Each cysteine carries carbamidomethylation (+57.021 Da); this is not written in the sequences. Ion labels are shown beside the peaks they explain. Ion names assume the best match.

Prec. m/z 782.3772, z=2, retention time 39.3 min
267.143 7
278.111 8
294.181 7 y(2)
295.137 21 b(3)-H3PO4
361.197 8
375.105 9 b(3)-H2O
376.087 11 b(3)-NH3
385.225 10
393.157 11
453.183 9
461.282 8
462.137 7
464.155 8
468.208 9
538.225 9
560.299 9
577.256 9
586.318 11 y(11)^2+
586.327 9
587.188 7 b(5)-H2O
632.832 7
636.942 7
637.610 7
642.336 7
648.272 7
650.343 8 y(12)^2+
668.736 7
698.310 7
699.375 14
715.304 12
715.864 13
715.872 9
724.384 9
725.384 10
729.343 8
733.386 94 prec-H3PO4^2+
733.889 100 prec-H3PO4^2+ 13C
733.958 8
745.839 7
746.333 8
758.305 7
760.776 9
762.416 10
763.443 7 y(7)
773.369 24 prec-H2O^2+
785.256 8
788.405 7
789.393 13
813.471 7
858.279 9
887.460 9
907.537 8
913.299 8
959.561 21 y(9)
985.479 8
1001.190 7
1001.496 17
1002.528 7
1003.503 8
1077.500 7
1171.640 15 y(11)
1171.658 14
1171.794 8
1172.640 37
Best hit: S(ph)PQPDPVGTPTIFK 70%

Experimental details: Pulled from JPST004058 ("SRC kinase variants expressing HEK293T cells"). Source species: Homo sapiens. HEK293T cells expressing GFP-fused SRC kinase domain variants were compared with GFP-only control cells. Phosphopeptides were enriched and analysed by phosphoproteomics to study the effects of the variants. Sample details: strain: HEK293T; material: cell lysate; extract: TiO2 phosphopeptide enrichment. Digestion protease: trypsin.